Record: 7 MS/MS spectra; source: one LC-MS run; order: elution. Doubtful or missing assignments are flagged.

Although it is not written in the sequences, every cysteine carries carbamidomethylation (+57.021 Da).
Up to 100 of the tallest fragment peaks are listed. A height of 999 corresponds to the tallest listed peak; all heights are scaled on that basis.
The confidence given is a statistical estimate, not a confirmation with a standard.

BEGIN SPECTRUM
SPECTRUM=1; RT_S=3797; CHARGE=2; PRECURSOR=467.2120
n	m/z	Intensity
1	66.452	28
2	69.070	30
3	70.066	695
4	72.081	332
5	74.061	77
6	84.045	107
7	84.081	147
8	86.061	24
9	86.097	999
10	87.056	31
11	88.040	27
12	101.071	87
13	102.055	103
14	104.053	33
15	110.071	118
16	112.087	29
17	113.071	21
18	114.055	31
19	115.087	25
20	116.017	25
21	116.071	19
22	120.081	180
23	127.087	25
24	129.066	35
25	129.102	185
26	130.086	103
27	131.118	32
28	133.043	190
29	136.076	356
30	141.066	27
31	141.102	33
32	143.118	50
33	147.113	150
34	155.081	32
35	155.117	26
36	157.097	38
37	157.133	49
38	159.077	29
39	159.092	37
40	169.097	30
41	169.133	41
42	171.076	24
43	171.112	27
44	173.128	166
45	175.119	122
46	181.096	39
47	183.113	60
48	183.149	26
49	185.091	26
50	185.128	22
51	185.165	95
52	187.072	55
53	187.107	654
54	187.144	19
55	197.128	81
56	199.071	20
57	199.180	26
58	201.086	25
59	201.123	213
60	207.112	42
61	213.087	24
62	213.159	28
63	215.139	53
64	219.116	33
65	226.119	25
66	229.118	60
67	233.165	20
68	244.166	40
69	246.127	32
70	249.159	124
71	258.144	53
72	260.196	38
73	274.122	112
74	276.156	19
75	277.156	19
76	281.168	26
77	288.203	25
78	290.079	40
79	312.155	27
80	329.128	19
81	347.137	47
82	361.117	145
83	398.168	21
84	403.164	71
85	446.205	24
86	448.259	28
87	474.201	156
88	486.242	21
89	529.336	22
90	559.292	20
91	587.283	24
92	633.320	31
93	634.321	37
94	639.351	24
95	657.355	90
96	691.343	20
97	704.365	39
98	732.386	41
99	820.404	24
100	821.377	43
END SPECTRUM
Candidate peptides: not identified

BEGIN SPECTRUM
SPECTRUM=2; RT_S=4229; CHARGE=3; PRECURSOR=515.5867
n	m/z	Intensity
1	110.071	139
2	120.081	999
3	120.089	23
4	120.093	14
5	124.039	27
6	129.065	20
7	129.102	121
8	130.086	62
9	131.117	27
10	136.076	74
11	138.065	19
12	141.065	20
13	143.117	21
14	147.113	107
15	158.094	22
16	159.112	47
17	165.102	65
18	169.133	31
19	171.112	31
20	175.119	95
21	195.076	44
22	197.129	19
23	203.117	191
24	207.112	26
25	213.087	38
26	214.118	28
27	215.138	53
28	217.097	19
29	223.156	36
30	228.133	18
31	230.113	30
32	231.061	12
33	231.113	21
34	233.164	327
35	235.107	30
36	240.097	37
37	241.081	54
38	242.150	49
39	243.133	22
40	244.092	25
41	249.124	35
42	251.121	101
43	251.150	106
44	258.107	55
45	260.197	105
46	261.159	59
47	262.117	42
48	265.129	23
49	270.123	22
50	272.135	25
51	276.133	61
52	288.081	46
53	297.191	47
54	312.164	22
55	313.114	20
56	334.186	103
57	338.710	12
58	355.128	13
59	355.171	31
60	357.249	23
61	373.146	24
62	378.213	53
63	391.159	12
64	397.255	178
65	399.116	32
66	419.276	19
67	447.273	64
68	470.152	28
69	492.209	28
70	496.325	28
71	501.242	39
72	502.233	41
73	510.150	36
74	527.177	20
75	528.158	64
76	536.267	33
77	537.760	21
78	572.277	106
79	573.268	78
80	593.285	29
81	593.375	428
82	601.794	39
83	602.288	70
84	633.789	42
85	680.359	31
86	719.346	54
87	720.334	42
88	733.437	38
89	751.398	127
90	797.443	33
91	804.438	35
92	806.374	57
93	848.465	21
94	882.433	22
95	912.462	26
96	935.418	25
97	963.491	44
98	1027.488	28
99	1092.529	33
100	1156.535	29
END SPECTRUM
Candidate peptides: unknown

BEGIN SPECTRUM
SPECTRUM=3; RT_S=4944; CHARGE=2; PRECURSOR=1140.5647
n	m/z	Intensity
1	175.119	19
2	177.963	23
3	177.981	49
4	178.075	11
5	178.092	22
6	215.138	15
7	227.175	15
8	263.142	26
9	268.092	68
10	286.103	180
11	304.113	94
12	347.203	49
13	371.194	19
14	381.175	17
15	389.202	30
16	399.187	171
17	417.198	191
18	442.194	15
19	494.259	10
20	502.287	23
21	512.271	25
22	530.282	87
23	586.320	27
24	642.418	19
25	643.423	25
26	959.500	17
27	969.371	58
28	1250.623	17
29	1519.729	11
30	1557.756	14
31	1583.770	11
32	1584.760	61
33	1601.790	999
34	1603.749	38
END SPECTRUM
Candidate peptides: no confident match

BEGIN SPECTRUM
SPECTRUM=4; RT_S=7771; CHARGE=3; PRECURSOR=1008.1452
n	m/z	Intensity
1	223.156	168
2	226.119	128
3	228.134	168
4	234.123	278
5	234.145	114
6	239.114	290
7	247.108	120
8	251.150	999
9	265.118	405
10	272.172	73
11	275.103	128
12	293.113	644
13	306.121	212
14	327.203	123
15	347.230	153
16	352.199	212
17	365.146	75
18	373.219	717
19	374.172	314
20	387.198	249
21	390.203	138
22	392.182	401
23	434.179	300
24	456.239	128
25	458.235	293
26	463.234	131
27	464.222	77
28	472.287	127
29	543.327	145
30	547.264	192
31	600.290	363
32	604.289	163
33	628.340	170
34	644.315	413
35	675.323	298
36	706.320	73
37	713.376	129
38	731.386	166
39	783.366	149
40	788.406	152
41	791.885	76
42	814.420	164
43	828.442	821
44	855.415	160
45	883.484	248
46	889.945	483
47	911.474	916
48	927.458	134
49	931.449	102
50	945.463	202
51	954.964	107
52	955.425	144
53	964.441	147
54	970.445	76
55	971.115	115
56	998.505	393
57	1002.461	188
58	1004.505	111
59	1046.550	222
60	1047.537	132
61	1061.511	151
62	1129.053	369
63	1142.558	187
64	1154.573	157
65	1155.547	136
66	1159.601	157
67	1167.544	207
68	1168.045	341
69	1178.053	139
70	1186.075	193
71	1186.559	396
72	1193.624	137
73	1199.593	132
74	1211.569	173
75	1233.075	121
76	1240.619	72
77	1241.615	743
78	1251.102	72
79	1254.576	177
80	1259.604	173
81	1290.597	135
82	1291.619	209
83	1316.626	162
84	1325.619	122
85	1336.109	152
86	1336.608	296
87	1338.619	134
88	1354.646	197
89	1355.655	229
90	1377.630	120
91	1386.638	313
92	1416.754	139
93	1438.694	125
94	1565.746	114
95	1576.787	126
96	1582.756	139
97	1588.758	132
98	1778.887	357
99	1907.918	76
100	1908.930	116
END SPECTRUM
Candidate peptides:
#1 IHTYSSPTFCDHCGSLLYGLIHQGMK (prob. 90%)
Stretches of unproven order: P7-H12, G14-L17, G19-L20, Q23-K26
Peak labels: 223.156 is a2, 251.150 is b2, 352.199 is b3, 463.234 is y4, 600.290 is y5, 628.340 is y11-NH3(2+), 713.376 is y6, 883.484 is y8, 970.445 is y25(3+), 1002.461 is prec-NH3(3+), 1046.550 is y9, 1167.544 is y20(2+), 1168.045 is y20(2+) iso1, 1254.576 is y22(2+), 1336.109 is y23(2+), 1336.608 is y23(2+) iso1, 1377.630 is y24-H2O(2+), 1386.638 is y24(2+), 1416.754 is y13, 1576.787 is y14

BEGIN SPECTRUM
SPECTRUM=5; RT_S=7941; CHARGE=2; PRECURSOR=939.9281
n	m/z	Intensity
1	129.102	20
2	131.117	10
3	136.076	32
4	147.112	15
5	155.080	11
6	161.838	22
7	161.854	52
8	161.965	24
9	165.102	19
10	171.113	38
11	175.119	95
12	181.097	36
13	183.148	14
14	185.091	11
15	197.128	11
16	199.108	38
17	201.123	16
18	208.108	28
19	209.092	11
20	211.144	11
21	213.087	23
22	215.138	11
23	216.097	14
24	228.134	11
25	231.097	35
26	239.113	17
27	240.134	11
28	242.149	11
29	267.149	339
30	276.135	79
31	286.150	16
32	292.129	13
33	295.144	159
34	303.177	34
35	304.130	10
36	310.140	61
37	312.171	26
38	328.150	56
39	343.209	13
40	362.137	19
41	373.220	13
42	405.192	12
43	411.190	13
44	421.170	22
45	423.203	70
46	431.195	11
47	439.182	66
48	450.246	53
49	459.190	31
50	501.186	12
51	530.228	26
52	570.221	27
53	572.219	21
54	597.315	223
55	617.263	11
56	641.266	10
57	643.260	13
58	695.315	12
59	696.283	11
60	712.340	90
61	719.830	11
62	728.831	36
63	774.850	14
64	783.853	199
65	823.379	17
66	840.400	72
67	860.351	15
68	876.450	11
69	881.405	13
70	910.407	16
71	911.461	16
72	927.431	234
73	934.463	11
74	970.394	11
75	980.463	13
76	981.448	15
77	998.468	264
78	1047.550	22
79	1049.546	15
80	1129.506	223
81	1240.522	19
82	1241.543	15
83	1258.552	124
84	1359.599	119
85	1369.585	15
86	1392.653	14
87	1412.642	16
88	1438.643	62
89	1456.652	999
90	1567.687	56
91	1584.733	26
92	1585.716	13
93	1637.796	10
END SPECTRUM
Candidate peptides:
#1 FFQPTEMASQDFFQR (prob. 99%)
Stretches of unproven order: none
Peak labels: 171.113 is internal-PT-CO, 175.119 is y1, 181.097 is internal-PT-H2O, 199.108 is internal-PT, 213.087 is internal-TE-H2O, 216.097 is internal-SQ, 231.097 is internal-TE, 267.149 is a2, 276.135 is internal-FQ, 286.150 is y2-NH3, 295.144 is b2, 303.177 is y2, 310.140 is internal-PTE-H2O, 328.150 is internal-PTE, 362.137 is internal-TEM, 405.192 is b3-H2O, 423.203 is b3, 450.246 is y3, 459.190 is internal-PTEM, 530.228 is internal-PTEMA, 597.315 is y4, 617.263 is internal-PTEMAS, 695.315 is y5-NH3, 712.340 is y5, 719.830 is y12-H2O(2+), 728.831 is y12(2+), 783.853 is y13-H2O(2+), 823.379 is y6-NH3, 840.400 is y6, 910.407 is y7-NH3, 927.431 is y7, 980.463 is y8-H2O, 981.448 is y8-NH3, 998.468 is y8, 1129.506 is y9, 1258.552 is y10, 1359.599 is y11, 1438.643 is y12-H2O, 1456.652 is y12, 1567.687 is y13-NH3

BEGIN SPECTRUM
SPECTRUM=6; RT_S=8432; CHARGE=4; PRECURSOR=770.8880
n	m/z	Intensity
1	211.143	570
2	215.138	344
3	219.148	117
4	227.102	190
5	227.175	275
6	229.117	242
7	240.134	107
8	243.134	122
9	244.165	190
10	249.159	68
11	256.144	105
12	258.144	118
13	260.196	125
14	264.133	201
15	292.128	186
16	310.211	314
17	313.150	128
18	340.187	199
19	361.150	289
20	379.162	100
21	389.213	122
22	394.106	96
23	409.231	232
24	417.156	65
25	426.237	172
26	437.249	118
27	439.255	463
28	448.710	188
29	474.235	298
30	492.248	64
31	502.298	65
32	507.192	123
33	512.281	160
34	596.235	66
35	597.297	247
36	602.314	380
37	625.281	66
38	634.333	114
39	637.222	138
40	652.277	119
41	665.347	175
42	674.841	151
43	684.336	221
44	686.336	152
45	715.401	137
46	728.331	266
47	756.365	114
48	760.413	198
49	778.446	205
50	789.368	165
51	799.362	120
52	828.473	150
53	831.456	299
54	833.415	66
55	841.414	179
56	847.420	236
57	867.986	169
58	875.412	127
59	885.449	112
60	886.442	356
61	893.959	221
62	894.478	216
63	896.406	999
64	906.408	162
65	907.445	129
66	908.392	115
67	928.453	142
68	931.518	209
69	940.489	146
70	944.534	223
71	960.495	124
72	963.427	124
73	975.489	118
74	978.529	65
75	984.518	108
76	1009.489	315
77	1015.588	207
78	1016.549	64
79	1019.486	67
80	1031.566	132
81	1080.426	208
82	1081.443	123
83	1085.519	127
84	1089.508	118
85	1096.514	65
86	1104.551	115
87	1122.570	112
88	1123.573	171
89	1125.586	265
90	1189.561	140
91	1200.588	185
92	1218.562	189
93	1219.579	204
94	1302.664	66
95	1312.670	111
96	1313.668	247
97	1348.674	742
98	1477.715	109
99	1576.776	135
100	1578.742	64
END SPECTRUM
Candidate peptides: unknown

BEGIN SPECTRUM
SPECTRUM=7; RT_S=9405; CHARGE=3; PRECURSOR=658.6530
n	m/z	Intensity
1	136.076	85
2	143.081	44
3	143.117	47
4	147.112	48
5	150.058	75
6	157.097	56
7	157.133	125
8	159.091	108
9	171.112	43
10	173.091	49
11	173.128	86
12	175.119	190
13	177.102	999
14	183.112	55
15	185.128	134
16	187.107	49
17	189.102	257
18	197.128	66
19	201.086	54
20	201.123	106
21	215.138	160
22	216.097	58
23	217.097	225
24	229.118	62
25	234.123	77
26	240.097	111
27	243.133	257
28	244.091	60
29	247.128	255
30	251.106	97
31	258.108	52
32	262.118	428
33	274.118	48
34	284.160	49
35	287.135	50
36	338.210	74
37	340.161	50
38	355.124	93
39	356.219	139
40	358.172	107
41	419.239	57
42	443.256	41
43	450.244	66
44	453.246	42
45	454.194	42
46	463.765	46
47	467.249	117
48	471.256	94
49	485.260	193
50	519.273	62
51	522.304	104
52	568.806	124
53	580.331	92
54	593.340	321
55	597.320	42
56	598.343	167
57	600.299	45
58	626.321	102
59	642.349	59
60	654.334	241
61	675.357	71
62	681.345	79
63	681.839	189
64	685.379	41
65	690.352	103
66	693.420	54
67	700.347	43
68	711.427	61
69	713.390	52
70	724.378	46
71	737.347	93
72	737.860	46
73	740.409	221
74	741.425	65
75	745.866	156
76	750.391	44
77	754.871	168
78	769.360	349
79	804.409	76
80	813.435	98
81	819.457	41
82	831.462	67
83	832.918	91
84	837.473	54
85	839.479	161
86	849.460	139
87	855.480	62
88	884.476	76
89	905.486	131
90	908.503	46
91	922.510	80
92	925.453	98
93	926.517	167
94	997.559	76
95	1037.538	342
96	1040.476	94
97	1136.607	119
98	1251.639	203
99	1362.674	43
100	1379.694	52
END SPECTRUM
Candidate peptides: not identified
Several fragments fit a peptide of similar m/z: ELIEIISGAAALD, charge 2, m/z 657.86; its peaks: 243.133 is b2, 247.128 is y2, 356.219 is b3, 485.260 is b4, 598.343 is b5, 711.427 is b6, 855.480 is b8, 926.517 is b9, 997.559 is b10

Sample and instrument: The sample derives from Mus musculus. The proteins had been digested by trypsin. Run on Q Exactive Plus, fragmented with HCD.